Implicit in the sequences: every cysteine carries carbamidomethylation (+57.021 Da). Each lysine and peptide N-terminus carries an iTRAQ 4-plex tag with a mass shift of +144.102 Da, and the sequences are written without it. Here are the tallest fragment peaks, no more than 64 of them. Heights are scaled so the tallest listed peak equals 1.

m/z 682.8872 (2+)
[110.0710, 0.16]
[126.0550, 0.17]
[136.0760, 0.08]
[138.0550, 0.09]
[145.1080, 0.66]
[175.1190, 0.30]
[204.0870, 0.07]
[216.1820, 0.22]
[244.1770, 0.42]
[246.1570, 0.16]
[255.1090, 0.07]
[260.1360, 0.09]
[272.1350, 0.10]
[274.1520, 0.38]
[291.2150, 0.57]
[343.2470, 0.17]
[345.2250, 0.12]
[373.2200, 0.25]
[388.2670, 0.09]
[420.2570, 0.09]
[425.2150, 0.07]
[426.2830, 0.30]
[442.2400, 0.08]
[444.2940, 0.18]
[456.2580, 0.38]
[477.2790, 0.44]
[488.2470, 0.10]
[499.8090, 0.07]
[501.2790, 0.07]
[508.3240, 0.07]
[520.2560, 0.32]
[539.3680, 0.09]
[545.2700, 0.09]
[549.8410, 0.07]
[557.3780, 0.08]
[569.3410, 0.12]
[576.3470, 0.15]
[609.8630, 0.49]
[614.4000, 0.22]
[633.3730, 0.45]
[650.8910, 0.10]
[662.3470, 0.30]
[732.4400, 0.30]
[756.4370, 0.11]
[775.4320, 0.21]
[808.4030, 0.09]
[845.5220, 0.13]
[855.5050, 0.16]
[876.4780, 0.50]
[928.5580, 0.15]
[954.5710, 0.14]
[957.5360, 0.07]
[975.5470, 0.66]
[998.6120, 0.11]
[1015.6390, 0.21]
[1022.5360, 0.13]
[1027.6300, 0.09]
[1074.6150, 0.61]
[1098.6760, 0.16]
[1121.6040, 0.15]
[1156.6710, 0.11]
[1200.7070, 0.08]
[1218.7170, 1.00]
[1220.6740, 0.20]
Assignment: EVM(ox)IVGVGEK
Certainty: confident
Mods: oxidation on M3 | Formula: C54[13C]6H105N13[15N]2O18S | Intensity explained: 35% | Organism: Mus musculus | Stretches of unproven order: none
Fragment assignments: 145.1080: cleaved tag, 291.2150: y1, 633.3730: y5, 477.2790: y3, 456.2580: b3-CH4SO, 274.1520: b1, 520.2560: b3, 732.4400: y6, 373.2200: b2, 246.1570: a1, 928.5580: y8-CH4SO, 576.3470: y4, 845.5220: y7, 345.2250: a2, 569.3410: b4-CH4SO, 650.8910: precursor-CH4SO²⁺, 420.2570: y2, 1027.6300: y9-CH4SO

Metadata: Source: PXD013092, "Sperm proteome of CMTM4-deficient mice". Sample organism: Mus musculus. Sample conditions: material: sperm; itraq mix: Cmtm4 knockout and wild type. The protein sample was treated with trypsin for digestion. What were the spectra measured on? Q Exactive.